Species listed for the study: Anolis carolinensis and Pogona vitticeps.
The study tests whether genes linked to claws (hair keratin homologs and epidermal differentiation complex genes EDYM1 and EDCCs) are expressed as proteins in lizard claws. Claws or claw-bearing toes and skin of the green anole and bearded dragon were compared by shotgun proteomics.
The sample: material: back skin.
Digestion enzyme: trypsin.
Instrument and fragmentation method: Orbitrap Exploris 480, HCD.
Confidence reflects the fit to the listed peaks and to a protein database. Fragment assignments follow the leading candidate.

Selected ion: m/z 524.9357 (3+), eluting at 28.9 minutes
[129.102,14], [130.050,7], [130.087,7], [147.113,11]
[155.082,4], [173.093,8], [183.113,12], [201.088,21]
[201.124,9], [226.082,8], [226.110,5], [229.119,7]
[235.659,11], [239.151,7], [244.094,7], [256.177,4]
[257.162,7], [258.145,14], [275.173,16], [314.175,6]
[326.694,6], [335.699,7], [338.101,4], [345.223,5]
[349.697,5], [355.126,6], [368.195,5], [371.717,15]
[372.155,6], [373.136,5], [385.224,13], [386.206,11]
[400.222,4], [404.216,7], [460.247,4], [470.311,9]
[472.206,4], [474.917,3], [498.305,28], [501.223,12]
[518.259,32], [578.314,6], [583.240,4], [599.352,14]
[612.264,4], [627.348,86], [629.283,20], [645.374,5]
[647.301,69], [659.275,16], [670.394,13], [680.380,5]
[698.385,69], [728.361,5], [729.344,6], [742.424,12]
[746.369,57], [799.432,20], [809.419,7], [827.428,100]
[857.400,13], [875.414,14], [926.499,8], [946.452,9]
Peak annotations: {"129.102": "y1-H2O", "130.087": "y1-NH3", "147.113": "y1", "173.093": "internal EA-CO", "201.088": "internal EA", "201.124": "internal EV-CO", "226.082": "internal EN-H2O", "229.119": "internal EV", "239.151": "b2-NH3", "244.094": "internal EN", "256.177": "b2", "257.162": "y2-H2O", "258.145": "y2-NH3", "275.173": "y2", "314.175": "b5^2+", "349.697": "b6^2+", "355.126": "internal ENE-H2O", "368.195": "b3-NH3", "372.155": "internal NEQ", "373.136": "internal ENE", "385.224": "b3", "386.206": "y3-H2O", "404.216": "y3", "470.311": "a4", "472.206": "internal EVEN", "498.305": "b4", "518.259": "y4", "599.352": "a5", "627.348": "b5", "647.301": "y5", "670.394": "a6", "680.380": "b6-H2O", "698.385": "b6", "728.361": "y6-H2O", "729.344": "y6-NH3", "746.369": "y6", "799.432": "a7", "809.419": "b7-H2O", "827.428": "b7", "857.400": "y7-H2O", "875.414": "y7", "926.499": "b8", "946.452": "y8"}
Rank 1: VRELEAEVENEQK
Match confidence: almost certain
Molecular formula: C65H109N19O26; Calculated monoisotopic mass: 1571.7791 Da; Share of listed intensity explained: 82%; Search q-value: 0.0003; Precursor neutral mass: 1571.785 Da; Stretches of unproven order: V1-R2